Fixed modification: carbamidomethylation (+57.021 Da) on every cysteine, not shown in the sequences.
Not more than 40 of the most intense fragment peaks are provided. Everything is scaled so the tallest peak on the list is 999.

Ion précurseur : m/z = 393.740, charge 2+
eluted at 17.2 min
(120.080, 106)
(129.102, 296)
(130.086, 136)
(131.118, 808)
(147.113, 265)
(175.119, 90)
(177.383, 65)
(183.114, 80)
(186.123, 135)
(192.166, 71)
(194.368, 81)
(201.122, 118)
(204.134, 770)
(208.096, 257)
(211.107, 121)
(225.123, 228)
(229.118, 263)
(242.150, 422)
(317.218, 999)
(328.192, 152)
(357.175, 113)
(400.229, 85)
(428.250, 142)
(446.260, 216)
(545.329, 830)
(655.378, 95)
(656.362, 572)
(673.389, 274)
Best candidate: LQVELGK (prob. 99%)
Mods: none | Elemental formula: C35H63N9O11 | Backbone bonds with an ion: 6 of 6 | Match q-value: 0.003 | Measured neutral mass: 785.465 Da | Stretches of unproven order: none
Matched peaks: 129.10 = y1-H2O | 130.09 = y1-NH3 | 147.11 = y1 | 186.12 = y2-H2O | 201.12 = int. VE-CO | 204.13 = y2 | 211.11 = int. VE-H2O | 225.12 = b2-NH3 | 229.12 = int. VE | 242.15 = b2 | 317.22 = y3 | 328.19 = y6-H2O 2+ | 357.18 = int. QVE | 428.25 = y4-H2O | 446.26 = y4 | 545.33 = y5 | 655.38 = y6-H2O | 656.36 = y6-NH3 | 673.39 = y6

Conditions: Origin (species): Xenopus laevis. Replicating chromatin from Xenopus laevis egg extract was isolated in mid S-phase to test the role of DONSON in DNA replication. Extract was immunodepleted with control IgG or DONSON antibodies, and the chromatin proteome was analysed by mass spectrometry after gel fractionation. Chromatin isolated, run 1 cm on 5-20% gradient gel, cut into 10 bands, in-gel trypsin digestion, nano LC-MS/MS 30 min gradient on Orbitrap Fusion Lumos, data-dependent acquisition. Experimental condition: material: egg extract replicating chromatin; fraction: band 06. enzyme=trypsin. Recorded on Orbitrap Fusion Lumos.